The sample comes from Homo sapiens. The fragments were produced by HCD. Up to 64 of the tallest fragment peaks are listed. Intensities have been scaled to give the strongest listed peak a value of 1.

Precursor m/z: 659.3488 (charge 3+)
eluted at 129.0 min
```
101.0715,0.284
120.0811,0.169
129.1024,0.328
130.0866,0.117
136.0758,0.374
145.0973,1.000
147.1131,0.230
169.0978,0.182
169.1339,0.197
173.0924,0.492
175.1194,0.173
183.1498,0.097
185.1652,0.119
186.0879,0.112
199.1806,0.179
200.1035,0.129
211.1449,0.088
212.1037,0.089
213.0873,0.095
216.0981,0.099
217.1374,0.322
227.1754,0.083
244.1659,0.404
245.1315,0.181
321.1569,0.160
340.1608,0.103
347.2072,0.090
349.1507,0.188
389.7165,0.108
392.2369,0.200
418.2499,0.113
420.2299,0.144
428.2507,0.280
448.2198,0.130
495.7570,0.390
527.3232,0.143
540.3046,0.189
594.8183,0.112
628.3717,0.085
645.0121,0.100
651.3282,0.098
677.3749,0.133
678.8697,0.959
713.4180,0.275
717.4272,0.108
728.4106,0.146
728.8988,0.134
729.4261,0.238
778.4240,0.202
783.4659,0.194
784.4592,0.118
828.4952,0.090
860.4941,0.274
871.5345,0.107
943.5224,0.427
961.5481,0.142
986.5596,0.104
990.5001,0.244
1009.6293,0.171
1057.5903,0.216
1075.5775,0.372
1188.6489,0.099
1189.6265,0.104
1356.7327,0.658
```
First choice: TAGGAYVPAMADENIIVRK (confidence 90%)
Formula: C86H142N24O27S | Precursor mass error: +2.5 ppm | Backbone bonds with an ion: 8 of 18 | Protein: Methylcrotonoyl-CoA carboxylase beta chain, mitochondrial (MCCC2, Q9HCC0) | Protein positions: 217-235 | Organism: Homo sapiens | Residues the ladder does not order: T1-A2, G3-Y6, P8-A9, E13-R18
Ions assigned: 129.1024: y1-H2O | 130.0866: y1-NH3 | 136.0758: imm. Y | 145.0973: a2 | 147.1131: y1 | 173.0924: b2 | 186.0879: AGG internal | 212.1037: b3-H2O | 340.1608: b5-H2O | 349.1507: GGAY internal | 594.8183: y10^2 | 678.8697: y12^2 | 728.4106: y13^2 | 871.5345: y7 | 986.5596: y8 | 1057.5903: y9 | 1188.6489: y10 | 1356.7327: y12